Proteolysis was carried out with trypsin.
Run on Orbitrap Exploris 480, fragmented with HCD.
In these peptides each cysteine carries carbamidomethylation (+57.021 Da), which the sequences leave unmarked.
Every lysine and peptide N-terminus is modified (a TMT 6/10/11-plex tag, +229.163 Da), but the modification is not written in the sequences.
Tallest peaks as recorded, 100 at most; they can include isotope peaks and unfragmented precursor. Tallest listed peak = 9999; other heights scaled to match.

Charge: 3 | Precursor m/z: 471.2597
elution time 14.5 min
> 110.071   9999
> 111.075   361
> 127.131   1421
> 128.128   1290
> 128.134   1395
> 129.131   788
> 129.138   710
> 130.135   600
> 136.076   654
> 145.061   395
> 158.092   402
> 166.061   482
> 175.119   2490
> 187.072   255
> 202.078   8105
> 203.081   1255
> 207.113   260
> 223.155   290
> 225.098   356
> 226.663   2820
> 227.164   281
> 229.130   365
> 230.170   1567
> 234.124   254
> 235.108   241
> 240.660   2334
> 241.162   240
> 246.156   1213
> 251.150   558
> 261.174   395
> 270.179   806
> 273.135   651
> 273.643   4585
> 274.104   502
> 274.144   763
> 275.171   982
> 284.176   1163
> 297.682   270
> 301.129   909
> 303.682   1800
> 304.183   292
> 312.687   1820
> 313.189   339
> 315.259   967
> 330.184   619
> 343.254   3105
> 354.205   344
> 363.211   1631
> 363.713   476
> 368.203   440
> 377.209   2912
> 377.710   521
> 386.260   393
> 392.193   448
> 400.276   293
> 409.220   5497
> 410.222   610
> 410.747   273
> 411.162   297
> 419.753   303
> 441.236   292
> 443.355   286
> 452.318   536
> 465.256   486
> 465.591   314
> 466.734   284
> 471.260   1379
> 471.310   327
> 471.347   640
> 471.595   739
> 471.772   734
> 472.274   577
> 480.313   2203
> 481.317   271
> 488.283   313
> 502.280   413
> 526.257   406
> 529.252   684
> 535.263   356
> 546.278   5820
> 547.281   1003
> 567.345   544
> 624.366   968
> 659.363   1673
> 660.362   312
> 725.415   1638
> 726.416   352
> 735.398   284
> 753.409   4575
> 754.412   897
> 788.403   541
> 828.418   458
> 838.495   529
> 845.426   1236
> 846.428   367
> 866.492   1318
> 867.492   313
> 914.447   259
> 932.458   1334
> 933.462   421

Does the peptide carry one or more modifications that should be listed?
None to report.

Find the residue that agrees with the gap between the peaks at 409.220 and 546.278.
The separation is 137.058, consistent with histidine (H) at residue mass 137.059.

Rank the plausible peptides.
#1 LHSGEIHYAR [99%]

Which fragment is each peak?
110.071 -> immonium H; 111.075 -> immonium H 13C; 127.131 -> reporter; 128.128 -> reporter; 128.134 -> reporter; 129.131 -> reporter; 129.138 -> reporter; 130.135 -> reporter; 136.076 -> immonium Y; 145.061 -> internal SG; 158.092 -> y1-17; 175.119 -> y1; 187.072 -> internal GE; 207.113 -> internal YA-28; 223.155 -> internal IH-28; 225.098 -> internal HS; 229.130 -> y2-17; 230.170 -> tag ion; 235.108 -> internal YA; 240.660 -> b2^2; 241.162 -> b2^2 13C; 246.156 -> y2; 251.150 -> internal IH; 273.135 -> internal HY-28; 273.643 -> y4^2; 274.104 -> internal SGE; 274.144 -> y4^2 13C; 275.171 -> b3-18^2; 284.176 -> b3^2; 301.129 -> internal HY; 303.682 -> b4-18^2; 304.183 -> b4-18^2 13C; 312.687 -> b4^2; 313.189 -> b4^2 13C; 315.259 -> a1; 330.184 -> y5^2; 343.254 -> b1; 368.203 -> b5-18^2; 377.209 -> b5^2; 377.710 -> b5^2 13C; 392.193 -> y3-17; 409.220 -> y3; 410.222 -> y3 13C; 411.162 -> internal HSGE; 452.318 -> a2; 465.256 -> p-18^3; 465.591 -> p-18^3 13C; 466.734 -> y8^2; 471.260 -> p^3; 471.595 -> p^3 13C; 480.313 -> b2; 481.317 -> b2 13C; 502.280 -> b7^2; 526.257 -> y9-18^2; 529.252 -> y4-17; 535.263 -> y9^2; 546.278 -> y4; 547.281 -> y4 13C; 567.345 -> b3; 624.366 -> b4; 659.363 -> y5; 660.362 -> y5 13C; 725.415 -> a5; 726.416 -> a5 13C; 735.398 -> b5-18; 753.409 -> b5; 754.412 -> b5 13C; 788.403 -> y6; 838.495 -> a6; 845.426 -> y7; 846.428 -> y7 13C; 866.492 -> b6; 867.492 -> b6 13C; 914.447 -> y8-18; 932.458 -> y8; 933.462 -> y8 13C